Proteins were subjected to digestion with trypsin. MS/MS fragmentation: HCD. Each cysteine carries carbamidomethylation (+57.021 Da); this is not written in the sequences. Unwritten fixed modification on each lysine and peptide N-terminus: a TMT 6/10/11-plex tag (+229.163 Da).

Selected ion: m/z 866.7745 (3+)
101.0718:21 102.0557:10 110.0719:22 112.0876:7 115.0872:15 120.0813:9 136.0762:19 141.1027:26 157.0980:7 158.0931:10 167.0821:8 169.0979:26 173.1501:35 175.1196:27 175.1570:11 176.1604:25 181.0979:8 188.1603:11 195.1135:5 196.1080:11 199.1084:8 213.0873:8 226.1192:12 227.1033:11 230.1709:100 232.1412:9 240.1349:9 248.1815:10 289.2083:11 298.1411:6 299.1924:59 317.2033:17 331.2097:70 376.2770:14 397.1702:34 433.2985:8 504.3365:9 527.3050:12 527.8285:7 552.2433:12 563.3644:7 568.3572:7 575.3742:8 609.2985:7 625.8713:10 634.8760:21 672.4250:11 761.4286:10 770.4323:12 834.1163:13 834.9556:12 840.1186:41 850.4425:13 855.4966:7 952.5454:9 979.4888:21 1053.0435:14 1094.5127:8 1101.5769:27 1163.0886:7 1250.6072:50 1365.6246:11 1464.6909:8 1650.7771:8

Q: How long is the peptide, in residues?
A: 18 residues long.

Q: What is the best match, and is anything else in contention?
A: S(+79.97)PPKWVDGVDEIQYDVGR, 99%

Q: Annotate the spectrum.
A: 101.0718 (imm. Q), 102.0557 (imm. E), 112.0876 (imm. R-NH3), 136.0762 (imm. Y), 158.0931 (y1-NH3), 175.1196 (y1), 230.1709 (tag ion), 232.1412 (y2), 331.2097 (y3), 397.1702 (b1), 568.3572 (b6-H3PO4++), 609.2985 (y5), 625.8713 (b7-H3PO4++), 761.4286 (b10-H3PO4++), 834.1163 (parent-H3PO4+++), 850.4425 (y7), 855.4966 (int PKWVD), 952.5454 (int PPKWVD), 979.4888 (y8), 1053.0435 (y16++), 1094.5127 (y9), 1101.5769 (y17++), 1250.6072 (y11), 1365.6246 (y12), 1464.6909 (y13), 1650.7771 (y14)

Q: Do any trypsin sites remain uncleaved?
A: 1 left uncut: after K4.

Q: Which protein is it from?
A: Syntaxin-16 (Stx16, Q8BVI5), residues 74 to 91.

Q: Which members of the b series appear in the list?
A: b1.

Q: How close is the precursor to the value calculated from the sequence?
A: The computed m/z is 866.7717; the error is therefore +3.2 ppm.